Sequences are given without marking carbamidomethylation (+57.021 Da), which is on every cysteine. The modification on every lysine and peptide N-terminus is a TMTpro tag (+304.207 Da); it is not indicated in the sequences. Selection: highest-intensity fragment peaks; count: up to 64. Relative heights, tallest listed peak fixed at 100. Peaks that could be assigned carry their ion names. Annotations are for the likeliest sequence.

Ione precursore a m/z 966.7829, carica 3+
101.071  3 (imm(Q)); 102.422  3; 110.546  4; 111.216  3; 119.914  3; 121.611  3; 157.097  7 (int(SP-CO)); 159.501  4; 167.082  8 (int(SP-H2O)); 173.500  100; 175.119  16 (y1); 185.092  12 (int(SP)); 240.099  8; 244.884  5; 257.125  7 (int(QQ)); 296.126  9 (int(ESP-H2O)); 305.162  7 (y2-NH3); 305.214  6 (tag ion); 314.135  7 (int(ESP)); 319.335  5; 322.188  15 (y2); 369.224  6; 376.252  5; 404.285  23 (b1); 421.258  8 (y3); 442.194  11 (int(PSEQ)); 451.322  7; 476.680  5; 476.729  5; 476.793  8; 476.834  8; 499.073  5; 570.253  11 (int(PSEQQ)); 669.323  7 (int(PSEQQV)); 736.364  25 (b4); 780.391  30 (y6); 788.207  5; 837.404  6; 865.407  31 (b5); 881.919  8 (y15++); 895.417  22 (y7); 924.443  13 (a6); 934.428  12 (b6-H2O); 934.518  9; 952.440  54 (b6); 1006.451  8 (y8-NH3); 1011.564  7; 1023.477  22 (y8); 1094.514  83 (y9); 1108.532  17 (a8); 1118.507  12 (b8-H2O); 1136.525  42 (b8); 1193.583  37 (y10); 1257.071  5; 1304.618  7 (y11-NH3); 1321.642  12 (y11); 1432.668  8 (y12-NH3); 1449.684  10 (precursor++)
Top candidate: VGCDESPSPSEQQVAQDTEEVFR
ID confidence: 99%
Mods: only the fixed ones
Elemental formula: C114[13C]7H189N31[15N]2O47S
Calculated mass: 2897.3310 Da
Mass error: -1.4 ppm
Share of listed intensity explained: 74%
Bond coverage: 14 of 22
From protein: Bcl-2 homologous antagonist/killer (Bak1, O08734)
Position in protein: 12-34
Order not fixed by the main ion series: G2-D4, P7-S8, P9-Q12, T18-E20

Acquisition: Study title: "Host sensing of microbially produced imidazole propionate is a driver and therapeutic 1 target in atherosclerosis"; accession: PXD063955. Taxon: Mus musculus. Cells lysed in 2% SDS/TCEP buffer with protease and phosphatase inhibitors, boiled, clarified; protein digested and analysed by LC-MS/MS on an Orbitrap Fusion, likely isobaric-labelled multiplexes with peptide fractions. Proteins were subjected to digestion with trypsin. Acquisition details: instrument Orbitrap Fusion, fragmentation HCD.